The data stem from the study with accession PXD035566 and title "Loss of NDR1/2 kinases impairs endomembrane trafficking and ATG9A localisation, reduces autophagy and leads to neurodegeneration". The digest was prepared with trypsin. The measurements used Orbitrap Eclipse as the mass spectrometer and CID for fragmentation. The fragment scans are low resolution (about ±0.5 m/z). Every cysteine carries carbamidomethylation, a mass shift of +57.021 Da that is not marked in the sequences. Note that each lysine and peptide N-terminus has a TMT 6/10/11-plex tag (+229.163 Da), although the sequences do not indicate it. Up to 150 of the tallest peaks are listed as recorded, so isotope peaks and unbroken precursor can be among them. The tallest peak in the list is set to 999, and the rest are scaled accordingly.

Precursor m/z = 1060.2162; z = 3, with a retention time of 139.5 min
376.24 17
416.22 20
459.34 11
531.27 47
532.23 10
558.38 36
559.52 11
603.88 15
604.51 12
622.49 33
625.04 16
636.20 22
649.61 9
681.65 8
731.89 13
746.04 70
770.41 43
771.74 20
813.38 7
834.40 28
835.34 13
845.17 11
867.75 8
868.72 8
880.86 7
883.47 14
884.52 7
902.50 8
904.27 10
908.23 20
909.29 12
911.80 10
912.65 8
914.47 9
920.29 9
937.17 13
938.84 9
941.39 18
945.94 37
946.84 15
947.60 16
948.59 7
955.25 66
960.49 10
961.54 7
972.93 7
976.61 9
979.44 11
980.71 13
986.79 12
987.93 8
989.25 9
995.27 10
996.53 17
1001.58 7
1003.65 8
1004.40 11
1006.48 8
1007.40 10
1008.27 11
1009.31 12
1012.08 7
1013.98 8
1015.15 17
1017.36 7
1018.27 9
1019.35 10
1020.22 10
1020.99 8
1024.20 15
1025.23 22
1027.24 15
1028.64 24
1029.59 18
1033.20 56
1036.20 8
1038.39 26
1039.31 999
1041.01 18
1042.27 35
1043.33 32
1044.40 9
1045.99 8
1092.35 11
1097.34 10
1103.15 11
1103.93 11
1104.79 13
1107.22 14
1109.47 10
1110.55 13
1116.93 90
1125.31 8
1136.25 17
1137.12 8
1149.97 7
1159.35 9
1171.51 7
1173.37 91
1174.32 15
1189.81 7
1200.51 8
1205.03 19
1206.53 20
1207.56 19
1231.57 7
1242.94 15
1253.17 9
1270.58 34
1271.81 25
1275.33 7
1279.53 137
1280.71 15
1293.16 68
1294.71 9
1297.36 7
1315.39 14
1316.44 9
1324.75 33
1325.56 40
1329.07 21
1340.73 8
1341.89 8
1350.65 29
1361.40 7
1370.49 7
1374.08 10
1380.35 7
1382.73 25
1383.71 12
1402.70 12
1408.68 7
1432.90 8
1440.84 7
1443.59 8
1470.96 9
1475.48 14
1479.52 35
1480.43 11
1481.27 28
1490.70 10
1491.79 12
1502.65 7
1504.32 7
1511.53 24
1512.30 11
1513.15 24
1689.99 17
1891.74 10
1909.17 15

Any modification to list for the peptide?
Yes. Reportable: oxidation on M23.

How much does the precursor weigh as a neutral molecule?
Subtract 1.00728 from the m/z and multiply the result by 3: 3177.627 Da.

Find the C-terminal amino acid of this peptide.
It is lysine (K).

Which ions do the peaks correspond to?
531.27: b3
532.23: b3 13C
622.49: y3
746.04: b11^2+
834.40: y5
835.34: y5 13C
908.23: b6
909.29: b6 13C
945.94: b15-H2O^2+
955.25: b15^2+
1116.93: b18^2+
1173.37: b19^2+ or y8
1270.58: y9
1279.53: b21^2+
1324.75: y21^2+

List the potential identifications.
ADDTFEALRIEPFSSPPELPDVM(ox)K
Certainty: high

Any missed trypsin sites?
Cleavage was missed after R9, for a total of 1.

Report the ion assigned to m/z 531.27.
m/z 531.27 is identified as b3, representing the first 3 residues (ADD), charge 1+.

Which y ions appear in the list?
y3, y5, y9 and y21.

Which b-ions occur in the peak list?
b3, b6, b11, b15, b18 and b21.